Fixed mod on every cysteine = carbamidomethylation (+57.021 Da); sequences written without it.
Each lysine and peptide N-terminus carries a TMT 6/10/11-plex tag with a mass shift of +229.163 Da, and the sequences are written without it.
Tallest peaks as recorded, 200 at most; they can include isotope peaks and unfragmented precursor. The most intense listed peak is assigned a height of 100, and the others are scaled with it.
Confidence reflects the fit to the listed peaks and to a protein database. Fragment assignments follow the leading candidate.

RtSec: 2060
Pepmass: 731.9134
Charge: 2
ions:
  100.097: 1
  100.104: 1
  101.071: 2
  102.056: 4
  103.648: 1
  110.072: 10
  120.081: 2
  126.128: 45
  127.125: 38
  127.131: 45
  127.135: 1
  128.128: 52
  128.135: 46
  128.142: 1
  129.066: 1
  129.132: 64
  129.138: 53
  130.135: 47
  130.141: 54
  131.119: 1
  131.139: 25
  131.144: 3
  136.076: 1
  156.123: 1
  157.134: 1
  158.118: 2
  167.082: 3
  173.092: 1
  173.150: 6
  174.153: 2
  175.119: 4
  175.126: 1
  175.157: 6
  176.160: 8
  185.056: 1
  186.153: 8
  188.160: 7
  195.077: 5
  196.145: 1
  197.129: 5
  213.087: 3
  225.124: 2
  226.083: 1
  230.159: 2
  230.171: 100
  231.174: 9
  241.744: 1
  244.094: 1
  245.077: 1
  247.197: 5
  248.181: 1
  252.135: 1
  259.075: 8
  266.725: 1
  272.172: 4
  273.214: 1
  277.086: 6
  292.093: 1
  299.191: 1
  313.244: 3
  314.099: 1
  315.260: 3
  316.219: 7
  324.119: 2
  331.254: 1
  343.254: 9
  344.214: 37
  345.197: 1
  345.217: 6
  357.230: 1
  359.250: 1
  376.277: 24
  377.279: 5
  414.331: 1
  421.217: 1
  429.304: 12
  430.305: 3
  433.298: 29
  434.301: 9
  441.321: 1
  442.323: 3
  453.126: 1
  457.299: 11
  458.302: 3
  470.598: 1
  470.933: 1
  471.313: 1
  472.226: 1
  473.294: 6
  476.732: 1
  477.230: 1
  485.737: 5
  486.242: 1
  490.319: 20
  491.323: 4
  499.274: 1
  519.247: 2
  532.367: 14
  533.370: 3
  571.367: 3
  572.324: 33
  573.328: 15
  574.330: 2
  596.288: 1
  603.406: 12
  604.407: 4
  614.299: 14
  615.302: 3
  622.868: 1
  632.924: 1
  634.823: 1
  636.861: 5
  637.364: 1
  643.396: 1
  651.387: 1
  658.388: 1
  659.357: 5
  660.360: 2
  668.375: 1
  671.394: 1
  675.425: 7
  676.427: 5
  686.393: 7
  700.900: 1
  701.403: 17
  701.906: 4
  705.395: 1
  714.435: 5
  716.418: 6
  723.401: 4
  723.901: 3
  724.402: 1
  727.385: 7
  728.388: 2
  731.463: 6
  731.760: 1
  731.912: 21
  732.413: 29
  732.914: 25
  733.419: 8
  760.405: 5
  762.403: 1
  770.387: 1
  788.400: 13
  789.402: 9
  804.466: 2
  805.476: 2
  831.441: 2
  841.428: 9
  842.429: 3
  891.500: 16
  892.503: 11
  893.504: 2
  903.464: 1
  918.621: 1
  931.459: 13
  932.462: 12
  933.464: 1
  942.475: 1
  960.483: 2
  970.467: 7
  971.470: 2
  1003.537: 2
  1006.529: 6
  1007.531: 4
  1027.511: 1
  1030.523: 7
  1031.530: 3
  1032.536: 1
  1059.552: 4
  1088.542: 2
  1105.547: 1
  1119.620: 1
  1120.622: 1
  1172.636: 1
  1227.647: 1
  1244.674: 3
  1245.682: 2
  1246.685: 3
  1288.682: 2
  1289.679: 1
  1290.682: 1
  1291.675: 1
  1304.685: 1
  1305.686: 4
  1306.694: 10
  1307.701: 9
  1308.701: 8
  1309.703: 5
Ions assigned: 102.06 Imm-E, 126.13 reporter, 127.13 reporter, 127.13 reporter, 127.14 reporter, 128.13 reporter, 128.14 reporter, 128.14 reporter, 129.13 reporter, 129.14 reporter, 130.14 reporter, 130.14 reporter, 131.14 reporter, 131.14 reporter, 230.17 cleaved tag, 231.17 cleaved tag isotope, 316.22 a1, 344.21 b1, 345.22 b1 isotope, 359.25 y1-NH3, 376.28 y1, 377.28 y1 isotope, 429.30 a2, 430.31 a2 isotope, 433.30 y2, 434.30 y2 isotope, 457.30 b2, 458.30 b2 isotope, 532.37 y3, 533.37 y3 isotope, 572.32 b3, 573.33 b3 isotope, 574.33 b3 2nd isotope, 659.36 b4, 660.36 b4 isotope, 675.43 y4, 676.43 y4 isotope, 723.40 precursor-NH3++, 723.90 precursor-NH3++ isotope, 724.40 precursor-NH3++ 2nd isotope, 731.91 precursor++, 732.41 precursor++ isotope, 732.91 precursor++ 2nd isotope, 733.42 precursor++ 3rd isotope, 760.41 a5, 770.39 b5-H2O, 788.40 b5, 789.40 b5 isotope, 804.47 y5, 891.50 y6, 892.50 y6 isotope, 893.50 y6 2nd isotope, 903.46 a6, 931.46 b6, 932.46 b6 isotope, 933.46 b6 2nd isotope, 1006.53 y7, 1007.53 y7 isotope, 1030.52 b7, 1031.53 b7 isotope, 1032.54 b7 2nd isotope, 1119.62 y8, 1120.62 y8 isotope
Top hit: NIDSEE[+14.0157]VGK
Conf.: very likely, 90%
Formula: C57[13C]8H109N13[15N]2O22
Theoretical neutral mass: 1461.8081 Da
Error: +2.9 ppm
Share of listed intensity explained: 72%
Bond coverage: 8 of 8
Observed mass: 1461.812 Da
Residues whose order the peaks leave open: none

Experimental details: Sample from Mus musculus. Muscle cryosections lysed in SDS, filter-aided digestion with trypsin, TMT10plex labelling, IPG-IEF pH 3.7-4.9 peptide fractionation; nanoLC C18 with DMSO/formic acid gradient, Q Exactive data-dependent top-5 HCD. The sample: strain: C57BL/6 background; material: tibialis anterior muscle; health: mixed: healthy and Duchenne muscular dystrophy models; multiplexed genotypes: wild type, mdx, mdx52 (3 mice each); fraction: IEF fraction 40. The peptides result from digestion with trypsin. Setup: Q Exactive, HCD.